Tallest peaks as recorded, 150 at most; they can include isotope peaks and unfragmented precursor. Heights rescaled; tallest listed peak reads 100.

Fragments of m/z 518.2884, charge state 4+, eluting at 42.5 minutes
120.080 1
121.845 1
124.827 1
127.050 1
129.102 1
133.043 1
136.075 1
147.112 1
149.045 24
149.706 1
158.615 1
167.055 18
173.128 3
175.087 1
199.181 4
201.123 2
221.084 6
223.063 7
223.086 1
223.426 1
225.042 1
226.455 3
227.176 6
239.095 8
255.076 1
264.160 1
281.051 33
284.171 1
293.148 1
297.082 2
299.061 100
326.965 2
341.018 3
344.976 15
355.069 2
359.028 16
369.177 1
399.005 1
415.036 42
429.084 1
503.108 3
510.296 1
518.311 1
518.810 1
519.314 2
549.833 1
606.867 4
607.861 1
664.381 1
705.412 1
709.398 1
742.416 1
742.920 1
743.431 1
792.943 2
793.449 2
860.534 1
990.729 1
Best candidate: GDITVTGVDPQHLQLVLHK [good, 90%]
Precursor error: -1.2 ppm
Explained intensity: 5%
Backbone bonds with an ion: 6 of 18
Peak labels: 147.112 = y(1), 284.171 = y(2), 606.867 = y(10)++, 664.381 = y(11)++, 742.416 = y(13)++, 792.943 = y(14)++, 129.102 = y(1)-H2O, 549.833 = y(9)-NH3++, 369.177 = b(4)-H2O, 742.920 = y(13)++ isotope, 793.449 = y(14)++ isotope

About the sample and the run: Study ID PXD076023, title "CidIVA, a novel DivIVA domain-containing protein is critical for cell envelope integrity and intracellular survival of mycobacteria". Experimental condition: organism: Mycobacterium smegmatis; material: cell lysate immunoprecipitate; treatment: anti-FLAG pull-down; time: 12 h growth. The protein sample was treated with trypsin for digestion. Precursors were fragmented using HCD; instrument: orbitrap.